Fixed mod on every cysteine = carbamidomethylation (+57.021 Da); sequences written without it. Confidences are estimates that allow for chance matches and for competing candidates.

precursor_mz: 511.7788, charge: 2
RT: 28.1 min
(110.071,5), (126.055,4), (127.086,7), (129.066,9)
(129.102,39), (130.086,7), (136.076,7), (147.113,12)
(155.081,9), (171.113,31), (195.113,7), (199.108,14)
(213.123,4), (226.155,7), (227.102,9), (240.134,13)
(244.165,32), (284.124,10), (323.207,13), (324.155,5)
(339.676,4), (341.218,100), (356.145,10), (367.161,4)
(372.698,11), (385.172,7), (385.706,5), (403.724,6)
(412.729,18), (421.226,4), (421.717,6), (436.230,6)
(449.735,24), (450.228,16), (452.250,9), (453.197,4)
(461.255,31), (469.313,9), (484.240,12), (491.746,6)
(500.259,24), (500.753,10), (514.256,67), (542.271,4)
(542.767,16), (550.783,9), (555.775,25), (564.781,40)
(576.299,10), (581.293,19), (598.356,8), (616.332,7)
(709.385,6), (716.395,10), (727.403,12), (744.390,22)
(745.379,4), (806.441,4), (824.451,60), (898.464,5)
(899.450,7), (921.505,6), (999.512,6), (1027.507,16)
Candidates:
#1 TPPEEKPPK - 99%
Mods: none
Molecular formula: C46H75N11O15
Calculated monoisotopic mass: 1021.5444 Da
Explained intensity: 51%
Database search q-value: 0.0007
From protein: Rod outer segment membrane protein 1 (ROM1, P52205)
Location: 337-345
Termini: one end was not made by the enzyme
Order taken from the database: none
What each peak is:
| m/z | ion |
|---|---|
| 341.218 | y3 |
| 824.451 | y7 |
| 129.102 | y1-H2O |
| 244.165 | y2 |
| 461.255 | y8^2 |
| 171.113 | a2 |
| 581.293 | int. PPEEK |
| 412.729 | y7^2 |
| 199.108 | b2 |
| 323.207 | y3-H2O |
| 727.403 | y6 |
| 484.240 | int. PEEK |
| 147.113 | y1 |
| 356.145 | int. PEE |
| 469.313 | y4 |
| 452.250 | y8-H2O^2 |
| 598.356 | y5 |
| 226.155 | y2-H2O |
| 130.086 | y1-NH3 |
| 709.385 | y6-H2O |
| 921.505 | y8 |
| 403.724 | y7-H2O^2 |
| 324.155 | int. PPE |
| 806.441 | y7-H2O |
| 453.197 | int. PPEE |

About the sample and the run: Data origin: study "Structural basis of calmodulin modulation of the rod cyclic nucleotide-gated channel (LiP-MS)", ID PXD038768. The material is from Bos taurus. The sample: material: rod outer segment membranes. The protease used was trypsin. Instrument: Orbitrap Exploris 480, HCD.